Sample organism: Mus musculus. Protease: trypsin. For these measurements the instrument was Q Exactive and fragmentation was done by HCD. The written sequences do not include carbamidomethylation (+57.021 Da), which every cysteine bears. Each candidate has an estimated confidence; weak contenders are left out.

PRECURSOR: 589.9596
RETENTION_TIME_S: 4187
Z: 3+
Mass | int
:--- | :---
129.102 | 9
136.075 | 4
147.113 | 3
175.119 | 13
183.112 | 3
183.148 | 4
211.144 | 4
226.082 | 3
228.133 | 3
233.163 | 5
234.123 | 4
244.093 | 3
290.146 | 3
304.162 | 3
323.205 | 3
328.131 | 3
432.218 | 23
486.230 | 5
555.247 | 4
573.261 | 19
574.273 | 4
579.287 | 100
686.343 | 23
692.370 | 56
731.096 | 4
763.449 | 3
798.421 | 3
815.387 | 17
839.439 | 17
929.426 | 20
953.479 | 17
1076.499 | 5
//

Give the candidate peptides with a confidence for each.
K[GG]GADSLENFLFQER
Reliability: confident

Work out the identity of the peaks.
[(175.119, "y1"), (226.082, "int. EN-H2O"), (244.093, "int. EN"), (290.146, "y4++"), (304.162, "y2"), (432.218, "y3"), (486.230, "b4"), (555.247, "b5-H2O"), (573.261, "b5"), (579.287, "y4"), (686.343, "b6"), (692.370, "y5"), (815.387, "b7"), (839.439, "y6"), (929.426, "b8"), (953.479, "y7"), (1076.499, "b9")]

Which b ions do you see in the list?
b4, b5, b6, b7, b8 and b9.

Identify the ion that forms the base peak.
Ion y4 is the peak at m/z 579.287: the last 4 residues (FQER), charge 1+.